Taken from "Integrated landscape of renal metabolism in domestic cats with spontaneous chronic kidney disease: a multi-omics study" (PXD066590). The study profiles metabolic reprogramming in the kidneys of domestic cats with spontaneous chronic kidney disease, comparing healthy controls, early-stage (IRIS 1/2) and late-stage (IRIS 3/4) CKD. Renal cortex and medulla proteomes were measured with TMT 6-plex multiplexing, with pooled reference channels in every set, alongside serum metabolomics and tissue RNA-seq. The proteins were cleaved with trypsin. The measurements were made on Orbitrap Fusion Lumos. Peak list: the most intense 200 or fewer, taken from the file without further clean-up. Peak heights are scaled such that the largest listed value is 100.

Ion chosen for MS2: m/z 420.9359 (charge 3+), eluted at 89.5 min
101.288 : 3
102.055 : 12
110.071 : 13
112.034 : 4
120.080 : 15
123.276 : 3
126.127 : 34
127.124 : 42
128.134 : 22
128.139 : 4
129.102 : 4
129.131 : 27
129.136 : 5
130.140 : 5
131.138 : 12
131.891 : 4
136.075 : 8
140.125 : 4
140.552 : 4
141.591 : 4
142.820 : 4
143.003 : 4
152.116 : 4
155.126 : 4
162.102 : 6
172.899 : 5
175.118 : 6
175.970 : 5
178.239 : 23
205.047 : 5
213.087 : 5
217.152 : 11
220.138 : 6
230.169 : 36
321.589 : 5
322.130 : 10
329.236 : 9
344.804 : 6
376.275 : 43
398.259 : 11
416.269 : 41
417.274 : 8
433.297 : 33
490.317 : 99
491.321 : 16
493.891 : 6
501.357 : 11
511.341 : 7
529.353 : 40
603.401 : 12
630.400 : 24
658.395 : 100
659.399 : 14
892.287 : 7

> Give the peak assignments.
y1: 376.275
y2: 433.297
y2^2+: 217.152
y3: 490.317
y4: 603.401
b1: 329.236
b2: 416.269
b3: 529.353
b4: 658.395
b2-18: 398.259
b3-18: 511.341
a3: 501.357
a4: 630.400
Imm-E: 102.055
tag ion: 230.169
reporter ion: 126.127
reporter ion: 127.124
reporter ion: 128.134
reporter ion: 128.139
reporter ion: 129.131
reporter ion: 129.136
reporter ion: 130.140
reporter ion: 131.138
b2 M+1: 417.274
y3 M+1: 491.321
b4 M+1: 659.399

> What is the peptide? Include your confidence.
[+229.1629]-VSLELGGK[+229.1629] (firm, 99%)

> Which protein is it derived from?
10-formyltetrahydrofolate dehydrogenase (ALDH1L2, A0ABI7ZKR1), residues 691 to 698; the same sequence is also encoded elsewhere (other genes: 1).

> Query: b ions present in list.
b1, b2, b3 and b4.